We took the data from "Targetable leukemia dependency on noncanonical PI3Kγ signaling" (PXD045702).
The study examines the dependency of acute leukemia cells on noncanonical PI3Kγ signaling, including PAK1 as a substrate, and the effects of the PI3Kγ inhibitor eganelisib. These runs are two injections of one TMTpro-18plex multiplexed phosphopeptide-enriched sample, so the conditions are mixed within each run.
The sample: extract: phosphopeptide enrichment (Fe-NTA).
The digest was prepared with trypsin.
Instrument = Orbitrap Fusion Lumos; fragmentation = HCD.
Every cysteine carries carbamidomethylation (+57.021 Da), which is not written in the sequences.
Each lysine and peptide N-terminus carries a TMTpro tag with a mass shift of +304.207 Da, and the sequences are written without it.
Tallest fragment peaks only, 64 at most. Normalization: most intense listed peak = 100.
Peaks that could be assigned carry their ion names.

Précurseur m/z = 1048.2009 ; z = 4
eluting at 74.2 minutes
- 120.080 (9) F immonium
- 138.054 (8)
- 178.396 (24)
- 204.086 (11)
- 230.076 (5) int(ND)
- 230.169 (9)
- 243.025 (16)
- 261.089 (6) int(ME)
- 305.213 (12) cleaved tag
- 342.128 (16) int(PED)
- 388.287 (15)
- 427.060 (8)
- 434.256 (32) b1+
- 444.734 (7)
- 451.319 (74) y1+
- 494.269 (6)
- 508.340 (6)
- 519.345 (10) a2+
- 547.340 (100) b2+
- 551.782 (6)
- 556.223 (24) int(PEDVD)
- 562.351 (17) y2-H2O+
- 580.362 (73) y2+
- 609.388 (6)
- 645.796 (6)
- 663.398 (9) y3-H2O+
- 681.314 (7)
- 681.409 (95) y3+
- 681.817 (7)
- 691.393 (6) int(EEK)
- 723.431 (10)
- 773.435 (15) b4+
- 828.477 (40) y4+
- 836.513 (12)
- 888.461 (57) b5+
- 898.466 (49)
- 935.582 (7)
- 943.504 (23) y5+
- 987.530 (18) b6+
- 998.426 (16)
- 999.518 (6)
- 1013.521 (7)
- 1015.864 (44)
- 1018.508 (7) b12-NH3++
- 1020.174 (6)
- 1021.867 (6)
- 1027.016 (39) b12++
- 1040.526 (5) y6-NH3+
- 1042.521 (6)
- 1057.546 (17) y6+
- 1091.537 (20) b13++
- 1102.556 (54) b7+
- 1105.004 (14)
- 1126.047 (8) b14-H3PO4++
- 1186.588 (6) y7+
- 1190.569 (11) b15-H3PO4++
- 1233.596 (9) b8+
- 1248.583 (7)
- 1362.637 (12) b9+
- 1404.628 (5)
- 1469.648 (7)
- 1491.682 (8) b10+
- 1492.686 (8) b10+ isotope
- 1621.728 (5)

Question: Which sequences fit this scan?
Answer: EIPEDVDMEEEKES[Phospho]EDS[Phospho]DEENDFTEK, probability 0.99

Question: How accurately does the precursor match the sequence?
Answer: The m/z calculates to 1048.2033, so the error is -2.3 ppm.

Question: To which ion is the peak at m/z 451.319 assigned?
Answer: m/z 451.319 = y1+; the last residue (K), charge 1+.

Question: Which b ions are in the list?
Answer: b1, b2, b4, b5, b6, b7, b8, b9, b10, b12 and b13.